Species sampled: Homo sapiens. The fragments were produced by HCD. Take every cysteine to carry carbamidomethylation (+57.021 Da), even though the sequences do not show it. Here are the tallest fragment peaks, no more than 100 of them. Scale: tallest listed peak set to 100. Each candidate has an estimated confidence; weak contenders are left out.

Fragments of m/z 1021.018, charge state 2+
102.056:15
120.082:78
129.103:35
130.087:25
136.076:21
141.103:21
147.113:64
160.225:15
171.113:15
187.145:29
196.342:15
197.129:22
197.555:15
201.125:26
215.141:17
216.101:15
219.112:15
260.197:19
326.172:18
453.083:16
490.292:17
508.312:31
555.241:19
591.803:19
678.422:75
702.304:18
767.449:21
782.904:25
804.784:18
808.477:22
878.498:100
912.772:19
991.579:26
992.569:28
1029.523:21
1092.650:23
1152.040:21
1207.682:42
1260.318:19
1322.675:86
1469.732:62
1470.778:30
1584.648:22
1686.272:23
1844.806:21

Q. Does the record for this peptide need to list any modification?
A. No modification to report.

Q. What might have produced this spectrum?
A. LTENNFDDTIAEGITFIK - secure

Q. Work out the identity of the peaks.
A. imm(E) 102.06, imm(F) 120.08, y1-H2O 129.10, y1-NH3 130.09, y1 147.11, internal GI 171.11, a2 187.15, b2-H2O 197.13, b2 215.14, y2 260.20, b3-H2O 326.17, y4 508.31, b5-NH3 555.24, y6 678.42, b6-NH3 702.30, y8 878.50, y9 991.58, y10 1092.65, y12 1322.68, y13 1469.73

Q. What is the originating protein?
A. Thioredoxin domain-containing protein 5 (TXNDC5, Q8NBS9), residues 327 to 344.